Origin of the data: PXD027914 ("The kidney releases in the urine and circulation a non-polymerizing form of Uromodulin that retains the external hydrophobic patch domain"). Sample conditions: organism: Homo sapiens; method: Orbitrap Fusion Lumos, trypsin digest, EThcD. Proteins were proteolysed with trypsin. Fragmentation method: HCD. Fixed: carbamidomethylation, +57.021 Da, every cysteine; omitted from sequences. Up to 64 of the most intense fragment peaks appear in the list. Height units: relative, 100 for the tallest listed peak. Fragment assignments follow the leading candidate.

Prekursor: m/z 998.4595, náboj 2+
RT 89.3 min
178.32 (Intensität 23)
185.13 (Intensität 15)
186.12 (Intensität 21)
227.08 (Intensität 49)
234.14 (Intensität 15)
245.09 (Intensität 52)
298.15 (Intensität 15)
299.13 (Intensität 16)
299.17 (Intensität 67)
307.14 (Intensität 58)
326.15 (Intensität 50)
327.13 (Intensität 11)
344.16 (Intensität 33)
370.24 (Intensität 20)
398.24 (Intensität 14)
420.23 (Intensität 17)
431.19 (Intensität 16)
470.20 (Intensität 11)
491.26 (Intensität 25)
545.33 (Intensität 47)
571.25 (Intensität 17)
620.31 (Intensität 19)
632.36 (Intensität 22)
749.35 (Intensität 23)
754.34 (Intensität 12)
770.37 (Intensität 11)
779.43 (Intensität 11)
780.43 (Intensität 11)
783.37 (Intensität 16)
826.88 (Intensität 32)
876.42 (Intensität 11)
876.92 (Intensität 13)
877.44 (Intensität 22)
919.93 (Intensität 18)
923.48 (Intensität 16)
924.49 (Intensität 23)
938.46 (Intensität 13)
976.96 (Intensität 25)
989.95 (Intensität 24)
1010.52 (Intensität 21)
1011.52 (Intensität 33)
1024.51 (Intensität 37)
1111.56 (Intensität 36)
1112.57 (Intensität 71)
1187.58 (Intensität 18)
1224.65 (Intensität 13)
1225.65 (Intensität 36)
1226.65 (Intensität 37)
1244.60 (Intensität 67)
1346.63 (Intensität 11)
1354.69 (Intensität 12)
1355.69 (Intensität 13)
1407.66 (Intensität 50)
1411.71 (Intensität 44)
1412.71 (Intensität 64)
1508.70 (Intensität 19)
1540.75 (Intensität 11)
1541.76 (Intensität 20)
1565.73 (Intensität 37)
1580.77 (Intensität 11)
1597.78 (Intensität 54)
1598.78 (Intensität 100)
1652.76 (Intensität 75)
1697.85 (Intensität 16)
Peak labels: 185.13 -> int(AL), 227.08 -> b_2-H2O, 245.09 -> b_2, 307.14 -> y_2, 326.15 -> b_3-H2O, 327.13 -> b_3-NH3, 344.16 -> b_3, 420.23 -> y_3, 431.19 -> b_4, 470.20 -> b_5-H2O, 491.26 -> y_4, 571.25 -> b_6-H2O, 620.31 -> y_5, 749.35 -> y_6, 783.37 -> y_13 2+, 826.88 -> y_14 2+, 876.42 -> y_15 2+, 876.92 -> y_15 2+ M+1, 877.44 -> y_7, 919.93 -> y_16 2+, 989.95 -> prec-NH3 2+, 1024.51 -> y_8, 1187.58 -> y_9, 1244.60 -> y_10, 1407.66 -> y_11, 1508.70 -> y_12, 1565.73 -> y_13, 1652.76 -> y_14
Candidate peptides:
1. (carb)-NSVSGTYGYFKEEALCK (confidence 0.85)
Modifications: carbamylation on the N-terminus
Chemical formula: C87H130N22O30S
Monoisotopic mass: 1994.9044 Da
Precursor mass error: +0.0 ppm
Observed mass: 1994.904 Da